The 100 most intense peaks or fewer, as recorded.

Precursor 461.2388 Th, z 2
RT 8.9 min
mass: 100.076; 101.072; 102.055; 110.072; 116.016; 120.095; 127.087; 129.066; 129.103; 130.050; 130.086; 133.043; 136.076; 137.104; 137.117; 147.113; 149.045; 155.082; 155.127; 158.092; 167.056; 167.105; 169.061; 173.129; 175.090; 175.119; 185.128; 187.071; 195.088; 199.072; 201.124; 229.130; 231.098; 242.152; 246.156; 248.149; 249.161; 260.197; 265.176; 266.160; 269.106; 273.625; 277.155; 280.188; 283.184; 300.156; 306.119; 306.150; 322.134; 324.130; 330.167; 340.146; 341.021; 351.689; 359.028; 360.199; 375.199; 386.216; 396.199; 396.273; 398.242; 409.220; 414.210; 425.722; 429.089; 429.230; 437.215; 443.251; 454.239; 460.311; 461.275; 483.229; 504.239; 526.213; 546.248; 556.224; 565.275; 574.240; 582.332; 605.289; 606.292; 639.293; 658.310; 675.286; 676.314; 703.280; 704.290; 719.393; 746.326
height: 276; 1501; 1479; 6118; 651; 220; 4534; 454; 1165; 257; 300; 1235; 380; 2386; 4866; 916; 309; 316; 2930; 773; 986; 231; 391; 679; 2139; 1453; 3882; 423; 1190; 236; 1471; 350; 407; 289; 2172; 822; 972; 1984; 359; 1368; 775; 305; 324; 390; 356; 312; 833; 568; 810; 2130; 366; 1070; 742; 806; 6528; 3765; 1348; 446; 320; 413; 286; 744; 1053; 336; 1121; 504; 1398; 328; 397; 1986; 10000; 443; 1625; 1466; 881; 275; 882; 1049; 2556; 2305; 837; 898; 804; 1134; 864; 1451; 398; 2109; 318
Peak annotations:
155.13 → y1
283.18 → y2
396.27 → y3
582.33 → y5
719.39 → y6
360.20 → y6++
425.72 → y7++
340.15 → b3
526.21 → b5
639.29 → b6
137.12 → y1-H2O
265.18 → y2-H2O
266.16 → y2-NH3
351.69 → y6-NH3++
322.13 → b3-H2O
175.09 → a2
300.16 → internal-GEL
306.12 → internal-HGE-H2O
324.13 → internal-HGE
437.22 → internal-HGEL
101.07 → imm Q
102.06 → imm E
110.07 → imm H
Proposed sequence: AMHGELQK(+8.01) (confidence 0.99)
Calculated monoisotopic mass: 920.4629 Da
Precursor mass error: +0.1 ppm
Matched intensity: 35%
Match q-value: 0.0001
Protein: DNA-dependent protein kinase catalytic subunit (PRKDC, P78527)
Position in protein: 3068-3075
Protein's organism: Homo sapiens

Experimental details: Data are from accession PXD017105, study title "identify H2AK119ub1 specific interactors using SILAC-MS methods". Organism: Homo sapiens. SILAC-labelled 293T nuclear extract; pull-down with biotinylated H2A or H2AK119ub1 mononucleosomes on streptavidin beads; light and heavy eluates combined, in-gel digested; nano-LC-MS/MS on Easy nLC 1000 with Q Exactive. Sample details: strain: HEK293T; material: nuclear extract pull-down; extract: mononucleosome pull-down, in-gel digest; bait: H2AK119ub1 mononucleosome and unmodified H2A mononucleosome mixed. The digestion used trypsin. Fragmentation by HCD; spectra measured on Q Exactive.